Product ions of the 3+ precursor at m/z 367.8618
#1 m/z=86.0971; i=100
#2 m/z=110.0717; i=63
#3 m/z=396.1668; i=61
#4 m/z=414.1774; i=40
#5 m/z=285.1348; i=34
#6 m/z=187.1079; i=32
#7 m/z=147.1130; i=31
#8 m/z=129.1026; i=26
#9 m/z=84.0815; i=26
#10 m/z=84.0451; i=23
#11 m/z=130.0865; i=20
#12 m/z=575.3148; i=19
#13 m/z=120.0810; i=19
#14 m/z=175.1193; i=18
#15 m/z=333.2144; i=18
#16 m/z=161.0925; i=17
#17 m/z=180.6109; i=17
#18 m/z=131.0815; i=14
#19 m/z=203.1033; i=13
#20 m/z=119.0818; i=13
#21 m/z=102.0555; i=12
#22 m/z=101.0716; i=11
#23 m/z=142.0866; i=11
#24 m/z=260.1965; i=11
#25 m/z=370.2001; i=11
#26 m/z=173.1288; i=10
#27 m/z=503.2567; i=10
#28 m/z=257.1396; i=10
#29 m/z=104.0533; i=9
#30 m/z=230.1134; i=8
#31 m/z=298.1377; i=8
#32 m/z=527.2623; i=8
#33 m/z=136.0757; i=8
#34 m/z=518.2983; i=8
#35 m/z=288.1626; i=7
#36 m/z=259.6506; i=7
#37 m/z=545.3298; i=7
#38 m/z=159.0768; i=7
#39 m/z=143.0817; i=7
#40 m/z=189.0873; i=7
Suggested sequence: HFELGGQK(+58.01)K (fair, 75%); other (speculative, 25%)
Precursor neutral mass: 1100.564 Da
Annotation:
#1 m/z=86.0971; i=100; label=immonium L/I
#2 m/z=110.0717; i=63; label=immonium H
#3 m/z=396.1668; i=61; label=b3-H2O+
#4 m/z=414.1774; i=40; label=b3+
#5 m/z=285.1348; i=34; label=b2+
#6 m/z=187.1079; i=32; label=?
#7 m/z=147.1130; i=31; label=y1+
#8 m/z=129.1026; i=26; label=y1-H2O+
#9 m/z=84.0815; i=26; label=immonium K-NH3
#10 m/z=84.0451; i=23; label=immonium E-H2O
#11 m/z=130.0865; i=20; label=y1-NH3+
#12 m/z=575.3148; i=19; label=y5+
#13 m/z=120.0810; i=19; label=immonium F
#14 m/z=175.1193; i=18; label=?
#15 m/z=333.2144; i=18; label=y2+
#16 m/z=161.0925; i=17; label=?
#17 m/z=180.6109; i=17; label=?
#18 m/z=131.0815; i=14; label=?
#19 m/z=203.1033; i=13; label=?
#20 m/z=119.0818; i=13; label=?
#21 m/z=102.0555; i=12; label=immonium E
#22 m/z=101.0716; i=11; label=immonium Q
#23 m/z=142.0866; i=11; label=?
#24 m/z=260.1965; i=11; label=?
#25 m/z=370.2001; i=11; label=?
#26 m/z=173.1288; i=10; label=?
#27 m/z=503.2567; i=10; label=?
#28 m/z=257.1396; i=10; label=a2+
#29 m/z=104.0533; i=9; label=?
#30 m/z=230.1134; i=8; label=?
#31 m/z=298.1377; i=8; label=?
#32 m/z=527.2623; i=8; label=b4+
#33 m/z=136.0757; i=8; label=?
#34 m/z=518.2983; i=8; label=y4+
#35 m/z=288.1626; i=7; label=y5++
#36 m/z=259.6506; i=7; label=y4++
#37 m/z=545.3298; i=7; label=?
#38 m/z=159.0768; i=7; label=?
#39 m/z=143.0817; i=7; label=?
#40 m/z=189.0873; i=7; label=?

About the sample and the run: The study covers Caenorhabditis elegans and Homo sapiens. Protease used: trypsin. Recorded with HCD fragmentation (instrument: Q Exactive HF).